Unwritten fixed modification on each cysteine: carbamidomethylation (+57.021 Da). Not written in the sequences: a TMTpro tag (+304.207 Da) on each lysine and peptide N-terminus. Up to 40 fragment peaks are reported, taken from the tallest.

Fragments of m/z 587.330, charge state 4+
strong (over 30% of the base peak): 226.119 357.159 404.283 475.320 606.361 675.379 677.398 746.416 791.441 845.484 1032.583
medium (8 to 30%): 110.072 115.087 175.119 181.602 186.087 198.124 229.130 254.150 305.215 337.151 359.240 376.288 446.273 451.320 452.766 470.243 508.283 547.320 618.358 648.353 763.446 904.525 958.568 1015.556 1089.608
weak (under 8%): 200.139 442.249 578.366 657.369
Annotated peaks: 175.119 y1+ | 359.240 y3+ | 446.273 y4+ | 547.320 y5+ | 618.358 y6+ | 675.379 y7+ | 746.416 y8+ | 845.484 y9+ | 958.568 y10+ | 1089.608 y11+ | 404.283 b1+ | 475.320 b2+ | 606.361 b3+ | 677.398 b4+ | 791.441 b5+ | 904.525 b6+ | 1032.583 b7+ | 229.130 y2-NH3+ | 657.369 y7-H2O+ | 1015.556 b7-NH3+ | 376.288 a1+ | 578.366 a3+ | 763.446 a5+ | 186.087 internal-AN | 198.124 internal-QP-CO | 226.119 internal-QP | 357.159 internal-PQM | 470.243 internal-PQML | 305.215 whole tag
Best candidate: VAMANIQPQMLVAGATSIAR
ID confidence: near certain
Mods: only the fixed ones | Bonds covered: 17 of 19 | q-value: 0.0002 | Protein: Vinculin (Vcl, Q64727) | Taxon: Mus musculus | Residues whose order the peaks leave open: P8-Q9, I18-A19

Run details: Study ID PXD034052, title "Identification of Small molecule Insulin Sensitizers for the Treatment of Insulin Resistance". The analysed material came from Mus musculus. Digestion was done with trypsin. Setup: Orbitrap Eclipse, HCD.